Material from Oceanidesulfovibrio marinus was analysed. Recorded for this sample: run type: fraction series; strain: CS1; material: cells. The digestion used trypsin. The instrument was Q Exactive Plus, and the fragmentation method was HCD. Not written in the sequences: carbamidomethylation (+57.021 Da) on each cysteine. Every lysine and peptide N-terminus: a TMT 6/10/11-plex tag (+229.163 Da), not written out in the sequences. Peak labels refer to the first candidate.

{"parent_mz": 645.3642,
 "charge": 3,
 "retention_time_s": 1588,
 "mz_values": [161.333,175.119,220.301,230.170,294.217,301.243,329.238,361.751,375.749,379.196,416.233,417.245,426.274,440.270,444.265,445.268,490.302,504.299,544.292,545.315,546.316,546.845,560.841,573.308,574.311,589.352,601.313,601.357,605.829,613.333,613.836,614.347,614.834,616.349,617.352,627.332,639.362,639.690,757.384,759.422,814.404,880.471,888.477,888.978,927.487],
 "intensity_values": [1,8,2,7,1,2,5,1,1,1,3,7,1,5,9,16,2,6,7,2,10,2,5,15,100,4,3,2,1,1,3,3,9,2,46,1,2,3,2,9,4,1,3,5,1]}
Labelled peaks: 175.119 y1 +R; 417.245 y3 +IE; 757.384 y6 +PQD; 379.196 y6(2+); 814.404 y7 +G; 927.487 y8 +L; 294.217 b1(2+) +K; 375.749 b2(2+) +Y; 440.270 b3(2+) +E; 504.299 b4(2+) +Q; 560.841 b5(2+) +L; 589.352 b6(2+) +G; 759.422 b9(2+) +PQD; 639.362 precursor-H2O(3+); 639.690 precursor-NH3(3+); 230.170 cleaved tag
Peptide call: KYEQLGPQDIER [almost certain]
Modifications: only the fixed ones | Calculated monoisotopic mass: 1933.0675 Da | Precursor error: +1.7 ppm | Intensity explained: 20% | Precursor neutral mass: 1933.071 Da